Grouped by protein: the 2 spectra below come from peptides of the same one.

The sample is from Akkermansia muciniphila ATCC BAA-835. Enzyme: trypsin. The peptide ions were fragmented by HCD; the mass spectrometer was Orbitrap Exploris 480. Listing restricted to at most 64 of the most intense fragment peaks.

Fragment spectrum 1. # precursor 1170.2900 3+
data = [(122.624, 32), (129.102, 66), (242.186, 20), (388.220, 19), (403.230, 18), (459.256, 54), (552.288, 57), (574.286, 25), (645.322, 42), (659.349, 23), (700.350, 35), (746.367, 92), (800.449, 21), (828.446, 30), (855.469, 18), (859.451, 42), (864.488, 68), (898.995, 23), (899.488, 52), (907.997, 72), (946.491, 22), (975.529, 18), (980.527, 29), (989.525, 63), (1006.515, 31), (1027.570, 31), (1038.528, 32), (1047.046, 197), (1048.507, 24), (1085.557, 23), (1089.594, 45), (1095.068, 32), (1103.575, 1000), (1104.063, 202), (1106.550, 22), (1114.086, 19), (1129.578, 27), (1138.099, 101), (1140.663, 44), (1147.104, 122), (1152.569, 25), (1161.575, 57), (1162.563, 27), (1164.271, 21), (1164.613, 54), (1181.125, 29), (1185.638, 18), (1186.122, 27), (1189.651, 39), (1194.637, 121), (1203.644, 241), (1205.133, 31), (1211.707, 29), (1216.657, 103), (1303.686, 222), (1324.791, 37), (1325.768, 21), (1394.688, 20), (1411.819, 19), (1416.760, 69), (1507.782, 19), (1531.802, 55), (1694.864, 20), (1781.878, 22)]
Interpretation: IKEEAEKAKIALSSTQSYDISLPFITADASGPK [secure]
Ion assignments:
* 388.220 = y(4)
* 459.256 = y(5) +A
* 574.286 = y(6) +D
* 645.322 = y(7) +A
* 746.367 = y(8) +T
* 859.451 = y(9) +I
* 1006.515 = y(10) +F
* 1103.575 = y(11) +P
* 552.288 = y(11)²⁺
* 1216.657 = y(12) +L
* 1303.686 = y(13) +S
* 1416.760 = y(14) +I
* 1531.802 = y(15) +D
* 1694.864 = y(16) +Y
* 1781.878 = y(17) +S
* 242.186 = b(2) +IK
* 700.350 = b(6)
* 828.446 = b(7) +K
* 899.488 = b(8) +A
* 1027.570 = b(9) +K
* 1140.663 = b(10) +I
* 1211.707 = b(11) +A
* 1324.791 = b(12) +L
* 1411.819 = b(13) +S
* 800.449 = b(15)²⁺ +ST
* 864.488 = b(16)²⁺ +Q
* 907.997 = b(17)²⁺ +S
* 989.525 = b(18)²⁺ +Y
* 1047.046 = b(19)²⁺ +D
* 1147.104 = b(21)²⁺ +IS
* 1203.644 = b(22)²⁺ +L
* 129.102 = y(1)-H2O
* 1085.557 = y(11)-H2O
* 946.491 = y(18)-H2O²⁺
* 855.469 = b(16)-H2O²⁺
* 898.995 = b(17)-H2O²⁺
* 980.527 = b(18)-H2O²⁺
* 1038.528 = b(19)-NH3²⁺
* 1095.068 = b(20)-NH3²⁺
* 1138.099 = b(21)-H2O²⁺
* 1194.637 = b(22)-H2O²⁺
* 1164.271 = precursor-H2O³⁺
* 1164.613 = precursor-NH3³⁺

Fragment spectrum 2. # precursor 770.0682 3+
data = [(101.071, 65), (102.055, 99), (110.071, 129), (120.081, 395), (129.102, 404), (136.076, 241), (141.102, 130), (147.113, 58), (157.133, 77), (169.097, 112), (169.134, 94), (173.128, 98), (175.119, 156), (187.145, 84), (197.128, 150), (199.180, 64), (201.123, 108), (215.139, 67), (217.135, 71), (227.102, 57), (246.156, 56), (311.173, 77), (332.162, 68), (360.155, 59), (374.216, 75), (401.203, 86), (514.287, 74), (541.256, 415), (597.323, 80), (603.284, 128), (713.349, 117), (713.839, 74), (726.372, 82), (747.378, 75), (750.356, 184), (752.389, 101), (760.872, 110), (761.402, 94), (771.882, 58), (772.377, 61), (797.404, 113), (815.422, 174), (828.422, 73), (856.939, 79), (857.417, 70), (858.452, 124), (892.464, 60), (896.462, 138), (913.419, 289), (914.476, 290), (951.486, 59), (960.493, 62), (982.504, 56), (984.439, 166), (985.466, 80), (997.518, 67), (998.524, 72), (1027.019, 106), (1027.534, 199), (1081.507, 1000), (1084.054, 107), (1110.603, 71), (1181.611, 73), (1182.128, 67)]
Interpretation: LGETITEAVITVPAYFNDAQR [secure]
Ion assignments:
* 175.119 = y(1) +R
* 374.216 = y(3) +AQ
* 603.284 = y(5) +ND
* 750.356 = y(6) +F
* 913.419 = y(7) +Y
* 984.439 = y(8) +A
* 1081.507 = y(9) +P
* 541.256 = y(9)²⁺
* 401.203 = b(4)
* 514.287 = b(5) +I
* 815.422 = b(8) +TEA
* 914.476 = b(9) +V
* 597.323 = b(6)-H2O
* 726.372 = b(7)-H2O
* 797.404 = b(8)-H2O
* 896.462 = b(9)-H2O
* 1110.603 = b(11)-H2O
* 141.102 = int PA-CO
* 169.097 = int PA
* 169.134 = int VP-CO
* 173.128 = int TV-CO
* 187.145 = int TI-CO
* 197.128 = int VP
* 201.123 = int TV
* 215.139 = int TI
* 332.162 = int PAY
* 101.071 = imm(Q)
* 102.055 = imm(E)
* 120.081 = imm(F)
* 136.076 = imm(Y)

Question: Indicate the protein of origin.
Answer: Chaperone protein DnaK (dnaK, B2UKV6).

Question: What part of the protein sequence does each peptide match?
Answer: LGETITEAVITVPAYFNDAQR (133-153), IKEEAEKAKIALSSTQSYDISLPFITADASGPK (259-291).

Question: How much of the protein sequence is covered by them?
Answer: Coverage 8% (54/642 residues).